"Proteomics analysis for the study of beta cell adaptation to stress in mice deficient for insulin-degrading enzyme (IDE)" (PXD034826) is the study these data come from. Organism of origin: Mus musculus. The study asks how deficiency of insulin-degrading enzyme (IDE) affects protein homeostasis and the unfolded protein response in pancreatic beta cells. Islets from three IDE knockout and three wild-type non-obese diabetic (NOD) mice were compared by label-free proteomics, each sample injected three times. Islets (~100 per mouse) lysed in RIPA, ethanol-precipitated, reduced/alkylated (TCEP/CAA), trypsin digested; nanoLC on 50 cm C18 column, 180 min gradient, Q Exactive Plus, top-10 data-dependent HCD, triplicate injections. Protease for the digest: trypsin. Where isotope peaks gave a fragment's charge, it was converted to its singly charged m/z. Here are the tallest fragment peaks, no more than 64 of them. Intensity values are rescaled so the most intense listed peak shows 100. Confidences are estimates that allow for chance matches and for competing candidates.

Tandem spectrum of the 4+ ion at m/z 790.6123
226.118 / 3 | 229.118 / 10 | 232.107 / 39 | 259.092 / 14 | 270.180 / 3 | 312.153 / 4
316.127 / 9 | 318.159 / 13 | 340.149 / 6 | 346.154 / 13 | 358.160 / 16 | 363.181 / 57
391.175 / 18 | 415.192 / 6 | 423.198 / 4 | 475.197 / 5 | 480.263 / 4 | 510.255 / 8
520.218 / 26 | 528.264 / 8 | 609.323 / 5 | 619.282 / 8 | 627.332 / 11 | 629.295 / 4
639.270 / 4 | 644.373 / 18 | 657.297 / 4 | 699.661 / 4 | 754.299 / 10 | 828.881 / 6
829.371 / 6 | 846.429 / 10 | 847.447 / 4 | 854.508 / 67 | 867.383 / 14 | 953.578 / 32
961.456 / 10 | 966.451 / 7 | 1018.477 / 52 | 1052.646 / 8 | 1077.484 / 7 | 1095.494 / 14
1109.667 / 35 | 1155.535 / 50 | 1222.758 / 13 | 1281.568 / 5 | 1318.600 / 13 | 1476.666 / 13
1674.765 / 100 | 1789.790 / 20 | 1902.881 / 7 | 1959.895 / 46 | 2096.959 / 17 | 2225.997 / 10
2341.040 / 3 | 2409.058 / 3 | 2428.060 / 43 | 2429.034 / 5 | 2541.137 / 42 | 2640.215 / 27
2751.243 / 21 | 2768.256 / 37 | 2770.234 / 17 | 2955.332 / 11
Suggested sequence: [Carbamidomethyl]-FWEVISDEHGIDPTGTYHGDSDLQLDR
Est. probability: 0.65
Close rivals: anything else (prob. 0.35)
Neutral mass: 3158.420 Da
Peak labels:
229.118  internal EV
316.127  internal WE
363.181  a2
391.175  b2
423.198  internal HGID
520.218  b3
619.282  b4
644.373  y5
657.297  internal PTGTYH
699.661  y19^3
828.881  y15-H2O^2
829.371  y15-NH3^2
846.429  y7
961.456  y8
1018.477  y9
1155.535  y10
1318.600  y11
1476.666  y13
1674.765  y15
1789.790  y16
1902.881  y17
1959.895  y18
2096.959  y19
2225.997  y20
2341.040  y21
2428.060  y22
2541.137  y23
2640.215  y24
2751.243  y25-H2O
2955.332  y26